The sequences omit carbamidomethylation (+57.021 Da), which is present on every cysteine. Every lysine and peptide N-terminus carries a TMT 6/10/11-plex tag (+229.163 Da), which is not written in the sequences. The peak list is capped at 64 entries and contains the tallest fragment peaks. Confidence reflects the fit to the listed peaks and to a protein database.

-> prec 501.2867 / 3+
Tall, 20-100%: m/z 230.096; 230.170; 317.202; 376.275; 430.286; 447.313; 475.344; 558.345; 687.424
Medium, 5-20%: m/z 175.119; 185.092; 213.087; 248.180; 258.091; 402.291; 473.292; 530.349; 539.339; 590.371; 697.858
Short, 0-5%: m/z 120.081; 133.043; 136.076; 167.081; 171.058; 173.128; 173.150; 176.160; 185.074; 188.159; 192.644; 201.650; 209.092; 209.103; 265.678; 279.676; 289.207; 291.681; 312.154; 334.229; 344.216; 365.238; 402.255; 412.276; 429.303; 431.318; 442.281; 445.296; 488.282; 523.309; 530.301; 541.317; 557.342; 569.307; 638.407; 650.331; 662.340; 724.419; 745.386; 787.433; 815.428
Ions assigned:
mz,ion
376.275,y1+ +K
475.344,y2+ +V
590.371,y3+ +D
687.424,y4+ +P
344.216,y4++
317.202,b1+ +S
430.286,b2+ +I
558.345,b3+ +Q
815.428,b5+ +PC
412.276,b2-H2O+
541.317,b3-NH3+
289.207,a1+
402.291,a2+
530.349,a3+
787.433,a5+
185.092,int(PD-CO)
213.087,int(PD)
230.096,int(PC-CO)
258.091,int(PC)
312.154,int(PDV)
133.043,immonium C(cam)
230.170,whole tag
Candidates:
1) SIQPCPDVK - almost certain, 99%
Formula: C60[13C]8H114N14[15N]2O19S
Calculated monoisotopic mass: 1500.8376 Da
Precursor error: +0.4 ppm
Intensity explained: 79%
Bonds covered: 7 of 8
Protein: Transitional endoplasmic reticulum ATPase (VCP, P55072)
Location: 101-109
Measured neutral mass: 1500.838 Da
Peptide ends: one end was not made by the enzyme

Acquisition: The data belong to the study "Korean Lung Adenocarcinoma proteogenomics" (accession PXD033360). Source organism: Homo sapiens. Experimental condition: material: lung tissue; clinical group: never-smoker lung adenocarcinoma without EGFR or ALK alteration; extract: tryptic peptides, high-pH reversed-phase fraction, global proteome; fraction: 18. Peptides were generated by digestion with trypsin. Spectra were acquired by HCD fragmentation; the instrument was Q Exactive.